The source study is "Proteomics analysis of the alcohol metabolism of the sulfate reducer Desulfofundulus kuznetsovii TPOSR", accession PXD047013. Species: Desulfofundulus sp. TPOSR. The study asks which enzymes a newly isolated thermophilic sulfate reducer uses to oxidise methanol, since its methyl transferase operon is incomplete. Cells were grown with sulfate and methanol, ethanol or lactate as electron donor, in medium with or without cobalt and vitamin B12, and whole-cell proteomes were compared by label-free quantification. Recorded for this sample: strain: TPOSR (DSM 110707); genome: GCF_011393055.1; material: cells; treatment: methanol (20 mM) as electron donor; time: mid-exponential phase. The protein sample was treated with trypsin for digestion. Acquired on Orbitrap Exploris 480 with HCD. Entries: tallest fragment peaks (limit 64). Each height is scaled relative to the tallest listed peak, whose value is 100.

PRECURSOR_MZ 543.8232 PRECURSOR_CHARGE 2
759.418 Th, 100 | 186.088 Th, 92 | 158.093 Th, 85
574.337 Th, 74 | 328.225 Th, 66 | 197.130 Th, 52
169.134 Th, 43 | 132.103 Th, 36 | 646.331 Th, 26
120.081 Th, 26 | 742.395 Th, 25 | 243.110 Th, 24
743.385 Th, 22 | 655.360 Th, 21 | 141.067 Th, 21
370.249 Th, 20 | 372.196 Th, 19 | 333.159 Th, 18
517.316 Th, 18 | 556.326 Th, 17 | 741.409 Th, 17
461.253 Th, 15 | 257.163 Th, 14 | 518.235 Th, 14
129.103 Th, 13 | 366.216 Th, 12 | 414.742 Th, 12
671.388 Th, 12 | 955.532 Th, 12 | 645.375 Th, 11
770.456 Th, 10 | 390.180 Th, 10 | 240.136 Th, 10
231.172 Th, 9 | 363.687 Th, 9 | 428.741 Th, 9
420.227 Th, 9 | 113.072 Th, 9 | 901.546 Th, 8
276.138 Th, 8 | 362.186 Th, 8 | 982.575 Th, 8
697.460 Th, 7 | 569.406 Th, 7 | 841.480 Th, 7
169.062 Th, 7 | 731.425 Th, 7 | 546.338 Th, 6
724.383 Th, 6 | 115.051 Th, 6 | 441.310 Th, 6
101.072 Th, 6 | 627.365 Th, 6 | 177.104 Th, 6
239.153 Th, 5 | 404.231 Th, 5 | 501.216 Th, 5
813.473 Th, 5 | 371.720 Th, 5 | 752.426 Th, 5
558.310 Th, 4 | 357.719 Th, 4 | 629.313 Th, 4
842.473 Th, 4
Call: NAGFQKIPVL
Chance of being right: 0.99
Close rivals: -
Elemental formula: C51H83N13O13 | Monoisotopic mass: 1085.6233 Da | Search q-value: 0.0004 | Peptide ends: one end was not made by the enzyme | Order not shown by the fragments: N1-A2
Peak assignments: 759.418 [b7], 186.088 [b2], 158.093 [a2], 328.225 [y3], 197.130 [internal PV], 169.134 [internal PV-28], 132.103 [y1], 646.331 [b6], 120.081 [F immonium], 742.395 [b7-17], 243.110 [b3], 370.249 [internal QKI], 333.159 [internal GFQ], 517.316 [internal FQKI], 741.409 [b7-18], 461.253 [internal GFQK], 257.163 [internal QK], 518.235 [b5], 955.532 [b9], 390.180 [b4], 231.172 [y2], 428.741 [b8^2], 420.227 [b8-17^2], 901.546 [y8], 276.138 [internal FQ], 362.186 [a4], 697.460 [y6], 569.406 [y5], 169.062 [b2-17], 731.425 [a7], 441.310 [y4], 101.072 [Q immonium], 404.231 [internal FQK], 501.216 [b5-17], 629.313 [b6-17]